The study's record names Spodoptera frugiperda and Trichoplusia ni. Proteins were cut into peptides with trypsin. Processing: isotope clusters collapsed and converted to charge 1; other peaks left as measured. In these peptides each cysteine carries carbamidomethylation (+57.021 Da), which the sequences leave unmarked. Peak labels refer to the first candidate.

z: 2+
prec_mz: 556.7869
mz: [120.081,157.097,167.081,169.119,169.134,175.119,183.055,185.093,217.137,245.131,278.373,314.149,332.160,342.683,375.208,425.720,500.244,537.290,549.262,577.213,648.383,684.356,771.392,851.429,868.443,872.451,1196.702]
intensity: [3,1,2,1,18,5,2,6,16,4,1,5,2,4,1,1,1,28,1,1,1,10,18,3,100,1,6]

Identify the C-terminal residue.
R, arginine.

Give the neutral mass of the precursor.
Taking the proton mass 1.00728 off the m/z and then multiplying by 2 gives 1111.559 Da.

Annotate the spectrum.
175.119 y1 +R
537.290 y4 +PQH
684.356 y5 +F
342.683 y5++
771.392 y6 +S
868.443 y7 +P
500.244 y8++ +M
245.131 b2 +LM
425.720 y7-H2O++
217.137 a2
157.097 int. PS-CO
167.081 int. PS-H2O
185.093 int. PS
314.149 int. PSF-H2O
332.160 int. PSF
120.081 imm(F)

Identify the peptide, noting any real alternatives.
LMPSFPQHR
Confidence: confident

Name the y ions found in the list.
y1, y4, y5, y6, y7 and y8.